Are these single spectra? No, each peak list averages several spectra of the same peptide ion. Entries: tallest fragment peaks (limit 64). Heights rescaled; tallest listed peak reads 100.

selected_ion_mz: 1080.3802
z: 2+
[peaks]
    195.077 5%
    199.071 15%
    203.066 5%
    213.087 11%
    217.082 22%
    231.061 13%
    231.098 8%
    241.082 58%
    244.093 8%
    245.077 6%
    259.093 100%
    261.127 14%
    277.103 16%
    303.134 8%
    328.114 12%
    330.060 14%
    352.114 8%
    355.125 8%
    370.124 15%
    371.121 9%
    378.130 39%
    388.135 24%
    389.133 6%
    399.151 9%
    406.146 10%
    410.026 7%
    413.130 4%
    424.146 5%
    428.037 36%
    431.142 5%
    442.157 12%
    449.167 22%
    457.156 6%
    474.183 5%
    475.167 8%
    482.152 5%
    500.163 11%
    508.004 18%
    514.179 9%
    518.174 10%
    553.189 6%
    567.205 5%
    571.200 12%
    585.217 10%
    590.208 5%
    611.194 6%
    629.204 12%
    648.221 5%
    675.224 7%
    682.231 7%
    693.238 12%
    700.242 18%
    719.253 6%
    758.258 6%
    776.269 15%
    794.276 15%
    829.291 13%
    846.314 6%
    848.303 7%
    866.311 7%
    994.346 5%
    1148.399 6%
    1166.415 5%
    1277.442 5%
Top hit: DDFAN(+0.98)ETADDAEAGDSEEEE (prob. 90%)
Molecular formula: C84H118N20O47
Theoretical neutral mass: 2158.7458 Da
Backbone bonds with an ion: 7 of 19
Protein match: Small ribosomal subunit protein bS6 (rpsF, P02358)
Stretches of unproven order: N5-E6, T7-A11, E12-E17
Peak identities: 277.103 is y2, 406.146 is y3, 994.346 is y9, 231.061 is b2, 378.130 is b3, 449.167 is b4, 693.238 is b6, 1166.415 is b11, 259.093 is y2-H2O, 388.135 is y3-H2O, 675.224 is b6-H2O, 776.269 is b7-H2O, 848.303 is b8-NH3, 1148.399 is b11-H2O, 1277.442 is b12-H2O, 203.066 is a2, 244.093 is internal AGD, 389.133 is internal GDSE, 431.142 is internal DDAE, 475.167 is internal SEEE

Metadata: This one is from Escherichia coli. Fragmentation was carried out by HCD.